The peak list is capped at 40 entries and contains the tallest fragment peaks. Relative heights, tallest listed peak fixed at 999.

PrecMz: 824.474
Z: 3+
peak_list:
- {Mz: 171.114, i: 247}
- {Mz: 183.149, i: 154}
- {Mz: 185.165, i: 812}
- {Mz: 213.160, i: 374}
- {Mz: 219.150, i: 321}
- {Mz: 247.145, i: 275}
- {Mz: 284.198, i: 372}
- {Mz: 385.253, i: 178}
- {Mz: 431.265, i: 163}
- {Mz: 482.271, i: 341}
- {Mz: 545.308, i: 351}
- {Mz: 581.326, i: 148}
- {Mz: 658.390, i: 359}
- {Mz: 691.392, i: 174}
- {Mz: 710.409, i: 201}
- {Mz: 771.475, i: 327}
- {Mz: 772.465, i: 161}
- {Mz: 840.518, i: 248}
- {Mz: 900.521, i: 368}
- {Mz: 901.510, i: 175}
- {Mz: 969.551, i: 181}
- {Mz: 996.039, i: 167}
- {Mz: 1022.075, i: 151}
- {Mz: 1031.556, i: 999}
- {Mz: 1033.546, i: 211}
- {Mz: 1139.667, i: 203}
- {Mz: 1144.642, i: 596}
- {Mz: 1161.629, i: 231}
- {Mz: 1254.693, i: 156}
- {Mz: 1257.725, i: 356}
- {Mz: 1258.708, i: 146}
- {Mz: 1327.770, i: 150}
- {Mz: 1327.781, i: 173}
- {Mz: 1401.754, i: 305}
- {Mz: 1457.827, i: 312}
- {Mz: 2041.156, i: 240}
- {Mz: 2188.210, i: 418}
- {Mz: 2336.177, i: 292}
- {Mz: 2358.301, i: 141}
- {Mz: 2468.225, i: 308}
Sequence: IGLFGGAGVGK(cam)TVLIMELINNVAK
Probability correct: 65%
Peak labels: y6 (658.390); y7 (771.475); y8 (900.521); y9 (1031.556); y10 (1144.642); y11 (1257.725); y13 (1457.827); y21 (2188.210); y23 (2358.301); b2 (171.114); b3 (284.198); b4 (431.265); b6 (545.308); b14 (1327.770); b20 (2041.156); VL-CO internal (185.165); VL internal (213.160)

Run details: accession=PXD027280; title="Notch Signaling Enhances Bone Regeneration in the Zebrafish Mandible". Sample origin: Danio rerio. Sample conditions: material: regenerating mandible tissue. Protein digestion was performed with trypsin. Data acquired on Q Exactive HF. Peaks come from MaxQuant's processed lists, in which most multiply charged fragments are given as 1+.